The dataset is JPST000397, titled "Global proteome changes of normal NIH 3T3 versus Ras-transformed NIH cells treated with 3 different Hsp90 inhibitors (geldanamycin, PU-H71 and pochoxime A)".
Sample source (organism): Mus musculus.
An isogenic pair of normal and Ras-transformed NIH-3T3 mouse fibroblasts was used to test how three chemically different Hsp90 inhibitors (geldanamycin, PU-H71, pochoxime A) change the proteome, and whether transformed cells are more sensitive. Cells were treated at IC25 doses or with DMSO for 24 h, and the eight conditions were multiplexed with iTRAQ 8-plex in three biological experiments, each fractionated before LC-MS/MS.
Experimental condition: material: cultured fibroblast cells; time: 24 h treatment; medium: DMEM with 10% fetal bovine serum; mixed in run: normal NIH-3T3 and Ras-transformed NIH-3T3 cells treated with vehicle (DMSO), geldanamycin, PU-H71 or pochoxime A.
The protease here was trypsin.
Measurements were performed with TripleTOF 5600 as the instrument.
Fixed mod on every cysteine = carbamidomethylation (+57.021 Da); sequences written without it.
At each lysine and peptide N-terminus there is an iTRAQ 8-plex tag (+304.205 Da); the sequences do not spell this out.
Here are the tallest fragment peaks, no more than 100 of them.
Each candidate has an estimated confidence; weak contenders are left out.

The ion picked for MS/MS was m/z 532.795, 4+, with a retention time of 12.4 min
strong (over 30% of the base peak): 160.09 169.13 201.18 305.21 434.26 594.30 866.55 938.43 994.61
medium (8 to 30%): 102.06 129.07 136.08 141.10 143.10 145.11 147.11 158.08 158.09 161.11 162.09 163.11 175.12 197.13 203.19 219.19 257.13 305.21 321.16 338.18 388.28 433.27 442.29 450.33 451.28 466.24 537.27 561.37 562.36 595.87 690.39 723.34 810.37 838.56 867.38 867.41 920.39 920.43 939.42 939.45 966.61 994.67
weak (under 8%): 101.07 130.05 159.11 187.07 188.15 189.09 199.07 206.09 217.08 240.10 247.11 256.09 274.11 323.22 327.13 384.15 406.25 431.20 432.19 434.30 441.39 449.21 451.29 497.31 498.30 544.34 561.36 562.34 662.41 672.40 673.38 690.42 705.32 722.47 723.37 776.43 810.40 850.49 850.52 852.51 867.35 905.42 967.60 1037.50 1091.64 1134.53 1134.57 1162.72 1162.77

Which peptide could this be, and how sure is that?
EKQPVAGSEGAQYR
ID confidence: 0.99

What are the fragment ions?
- 994.61: b3
- 594.30: y5
- 938.43: y9
- 866.55: b2
- 434.26: b1
- 169.13: internal PV-28
- 305.21: cleaved tag
- 175.12: y1
- 723.34: y6
- 966.61: a3
- 466.24: y3
- 810.37: y7
- 321.16: y2-17
- 338.18: y2
- 158.09: y1-17
- 838.56: a2
- 257.13: internal GAQ
- 129.07: internal AG
- 537.27: y4
- 136.08: imm(Y)
- 595.87: b5^2+
- 920.43: y9-18
- 197.13: internal PV
- 1037.50: y10
- 406.25: a1
- 217.08: internal SE
- 449.21: y3-17
- 705.32: y6-18
- 187.07: internal EG
- 199.07: internal SE-18
- 1134.57: y11

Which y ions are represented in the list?
y1, y2, y3, y4, y5, y6, y7, y9, y10 and y11.

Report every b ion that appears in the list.
b1, b2, b3 and b5.